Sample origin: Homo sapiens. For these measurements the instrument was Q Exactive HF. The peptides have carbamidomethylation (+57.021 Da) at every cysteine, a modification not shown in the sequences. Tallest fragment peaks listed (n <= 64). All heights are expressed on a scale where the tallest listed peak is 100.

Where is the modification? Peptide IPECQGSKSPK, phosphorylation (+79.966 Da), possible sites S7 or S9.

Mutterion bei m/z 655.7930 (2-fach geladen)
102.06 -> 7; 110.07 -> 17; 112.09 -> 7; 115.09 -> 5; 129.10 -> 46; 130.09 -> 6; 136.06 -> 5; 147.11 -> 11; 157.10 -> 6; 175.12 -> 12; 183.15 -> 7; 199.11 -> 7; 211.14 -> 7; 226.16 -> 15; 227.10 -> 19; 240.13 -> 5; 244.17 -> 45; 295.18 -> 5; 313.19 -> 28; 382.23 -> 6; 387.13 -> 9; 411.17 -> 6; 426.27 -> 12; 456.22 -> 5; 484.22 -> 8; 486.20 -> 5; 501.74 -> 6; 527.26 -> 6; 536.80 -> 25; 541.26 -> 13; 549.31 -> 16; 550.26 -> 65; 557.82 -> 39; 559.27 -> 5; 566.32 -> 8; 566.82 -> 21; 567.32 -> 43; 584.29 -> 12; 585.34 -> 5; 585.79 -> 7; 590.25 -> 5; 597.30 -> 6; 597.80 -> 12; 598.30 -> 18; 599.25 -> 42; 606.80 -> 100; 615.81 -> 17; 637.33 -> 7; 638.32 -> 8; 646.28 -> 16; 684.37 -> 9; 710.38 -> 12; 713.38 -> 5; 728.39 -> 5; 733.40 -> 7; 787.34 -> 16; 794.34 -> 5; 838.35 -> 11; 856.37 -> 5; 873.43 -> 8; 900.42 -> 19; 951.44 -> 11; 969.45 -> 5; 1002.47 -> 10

site: S9 | peptide: IPECQGSKS(ph)PK. Judged by y(3)+ at 411.17 and b(8)+ at 900.42, the fit is to S9 and not to S7.

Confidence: very strong, 98%
Ions assigned: p-H3PO4++ (606.80) | y(10)-H3PO4++ (550.26) | y(1)-H2O+ (129.10) | y(2)+ (244.17) | y(10)++ (599.25) | y(3)-H3PO4+ (313.19) | b(8)+ (900.42) | internal-PE (227.10) | y(2)-H2O+ (226.16) | y(1)+ (147.11) | y(9)-H3PO4+ (1002.47) | internal-PEC (387.13) | y(8)-H3PO4+ (873.43) | internal-PE-CO (199.11) | Imm-E (102.06) | a(2)+ (183.15) | b(2)+ (211.14) | y(9)-H3PO4++ (501.74) | y(1)-NH3+ (130.09) | y(3)+ (411.17) | y(6)-H3PO4+ (585.34) | y(8)++ (486.20) | y(10)-H2O++ (590.25) | b(9)-H3PO4+ (969.45) | y(7)-NH3+ (794.34)